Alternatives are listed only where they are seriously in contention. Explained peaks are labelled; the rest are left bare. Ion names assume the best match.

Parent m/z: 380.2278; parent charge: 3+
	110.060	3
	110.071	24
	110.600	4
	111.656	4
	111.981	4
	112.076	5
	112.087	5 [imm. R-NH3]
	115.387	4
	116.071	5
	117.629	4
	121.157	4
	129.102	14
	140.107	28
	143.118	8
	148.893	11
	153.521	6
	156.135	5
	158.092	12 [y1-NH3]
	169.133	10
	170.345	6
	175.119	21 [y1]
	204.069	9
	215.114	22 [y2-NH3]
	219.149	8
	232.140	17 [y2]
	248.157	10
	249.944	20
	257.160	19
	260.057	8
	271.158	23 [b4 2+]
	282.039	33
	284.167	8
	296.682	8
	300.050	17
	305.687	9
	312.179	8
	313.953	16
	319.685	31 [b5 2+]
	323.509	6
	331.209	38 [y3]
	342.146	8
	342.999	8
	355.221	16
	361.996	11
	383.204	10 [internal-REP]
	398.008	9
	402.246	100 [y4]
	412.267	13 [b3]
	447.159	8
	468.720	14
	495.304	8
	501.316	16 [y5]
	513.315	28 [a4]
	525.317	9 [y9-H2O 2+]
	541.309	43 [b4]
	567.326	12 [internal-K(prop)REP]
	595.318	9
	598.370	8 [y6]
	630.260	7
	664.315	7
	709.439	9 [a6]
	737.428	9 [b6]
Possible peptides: {"AK(prop)REPVAVGR": "90%"}
Modified residues: propionylation on K2 | Elemental formula: C49H87N17O14 | Mass error: -0.2 ppm | Intensity explained: 50% | Cleavages seen: 7 of 9 | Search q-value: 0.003 | Measured neutral mass: 1137.662 Da | Order taken from the database: A1-R3

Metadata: Experimental condition: organism: Acanthamoeba castellanii; extract: acid-extracted histones. Protease: trypsin. Note that the data were acquired on Orbitrap Fusion Lumos with HCD fragmentation.